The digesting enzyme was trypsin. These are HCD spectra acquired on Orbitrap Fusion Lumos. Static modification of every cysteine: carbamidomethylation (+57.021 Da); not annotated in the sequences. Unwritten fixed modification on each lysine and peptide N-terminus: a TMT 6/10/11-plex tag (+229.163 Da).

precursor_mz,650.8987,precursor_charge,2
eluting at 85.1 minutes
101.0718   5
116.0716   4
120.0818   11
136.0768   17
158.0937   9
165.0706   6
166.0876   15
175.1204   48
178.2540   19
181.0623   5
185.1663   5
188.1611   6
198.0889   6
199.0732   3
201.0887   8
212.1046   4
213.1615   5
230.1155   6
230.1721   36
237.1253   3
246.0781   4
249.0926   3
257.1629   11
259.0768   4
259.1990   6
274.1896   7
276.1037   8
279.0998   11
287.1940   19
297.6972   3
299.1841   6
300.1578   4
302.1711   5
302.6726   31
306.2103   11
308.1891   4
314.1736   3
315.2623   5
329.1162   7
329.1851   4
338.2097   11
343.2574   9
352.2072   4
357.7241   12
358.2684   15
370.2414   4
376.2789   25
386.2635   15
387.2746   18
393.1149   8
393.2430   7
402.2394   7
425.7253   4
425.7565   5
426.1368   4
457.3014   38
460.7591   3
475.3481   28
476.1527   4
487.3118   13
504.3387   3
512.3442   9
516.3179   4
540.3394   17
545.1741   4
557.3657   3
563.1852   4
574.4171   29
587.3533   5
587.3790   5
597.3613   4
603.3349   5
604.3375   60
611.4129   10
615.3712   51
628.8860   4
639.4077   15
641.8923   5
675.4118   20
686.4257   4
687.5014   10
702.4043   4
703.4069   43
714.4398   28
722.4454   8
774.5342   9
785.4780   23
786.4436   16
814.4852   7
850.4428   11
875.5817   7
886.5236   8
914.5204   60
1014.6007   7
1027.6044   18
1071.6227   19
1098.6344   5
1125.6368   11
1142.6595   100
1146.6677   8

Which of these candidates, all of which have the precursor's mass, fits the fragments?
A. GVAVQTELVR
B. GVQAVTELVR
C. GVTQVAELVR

Choice C, GVTQVAELVR.

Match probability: 99%
Ion assignments:
- 101.0718: imm(Q)
- 158.0937: y(1)-NH3
- 175.1204: y(1)
- 230.1721: tag ion
- 257.1629: y(2)-NH3
- 259.1990: a(1)
- 274.1896: y(2)
- 287.1940: b(1)
- 300.1578: int VAE
- 314.1736: int AEL
- 329.1851: int VTQ
- 358.2684: a(2)
- 386.2635: b(2)
- 387.2746: y(3)
- 487.3118: b(3)
- 516.3179: y(4)
- 587.3533: y(5)
- 587.3790: a(4)
- 597.3613: b(4)-H2O
- 615.3712: b(4)
- 641.8923: precursor-H2O^2
- 686.4257: y(6)
- 714.4398: b(5)
- 785.4780: b(6)
- 814.4852: y(7)
- 886.5236: a(7)
- 914.5204: b(7)
- 1014.6007: y(9)
- 1027.6044: b(8)